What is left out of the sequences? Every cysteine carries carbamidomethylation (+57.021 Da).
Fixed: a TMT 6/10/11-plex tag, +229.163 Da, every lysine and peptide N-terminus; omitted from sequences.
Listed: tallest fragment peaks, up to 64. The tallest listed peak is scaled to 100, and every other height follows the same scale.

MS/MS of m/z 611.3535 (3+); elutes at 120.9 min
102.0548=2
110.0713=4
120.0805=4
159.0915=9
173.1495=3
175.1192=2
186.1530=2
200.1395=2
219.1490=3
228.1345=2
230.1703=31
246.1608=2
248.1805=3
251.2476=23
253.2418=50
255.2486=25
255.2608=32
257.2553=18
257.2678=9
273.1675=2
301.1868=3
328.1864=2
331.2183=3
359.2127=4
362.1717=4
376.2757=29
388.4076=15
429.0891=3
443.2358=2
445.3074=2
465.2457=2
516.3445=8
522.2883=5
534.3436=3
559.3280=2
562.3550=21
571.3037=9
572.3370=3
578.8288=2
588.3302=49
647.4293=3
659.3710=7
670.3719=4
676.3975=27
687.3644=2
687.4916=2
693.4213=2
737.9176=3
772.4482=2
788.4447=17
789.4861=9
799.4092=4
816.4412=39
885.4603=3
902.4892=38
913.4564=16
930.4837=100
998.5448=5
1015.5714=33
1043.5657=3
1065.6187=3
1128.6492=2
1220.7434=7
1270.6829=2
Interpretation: RSDVENILNWK [confident]
Modified residues: only the fixed ones; Molecular formula: C76[13C]8H136N20[15N]2O23; Calculated mass: 1831.0358 Da; Order not fixed by the main ion series: R1-D3, V4-E5
Peak identities: 930.4837 (b6), 588.3302 (b3), 816.4412 (b5), 902.4892 (a6), 1015.5714 (a7), 230.1703 (cleaved tag), 376.2757 (y1), 676.3975 (y3), 562.3550 (y2), 788.4447 (a5), 913.4564 (b6-NH3), 789.4861 (y4), 571.3037 (b3-NH3), 159.0915 (immonium W), 659.3710 (y3-NH3), 522.2883 (b7^2), 799.4092 (b5-NH3), 670.3719 (b4-NH3), 1043.5657 (b7), 228.1345 (internal NI), 200.1395 (internal NI-CO), 102.0548 (immonium E), 772.4482 (y4-NH3), 273.1675 (y2-NH3^2), 445.3074 (a2), 578.8288 (b8^2)

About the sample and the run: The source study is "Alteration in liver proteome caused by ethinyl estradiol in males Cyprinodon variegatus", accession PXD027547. The origin of the sample is Cyprinodon variegatus. The digesting enzyme was trypsin. Measured on LTQ Orbitrap Elite.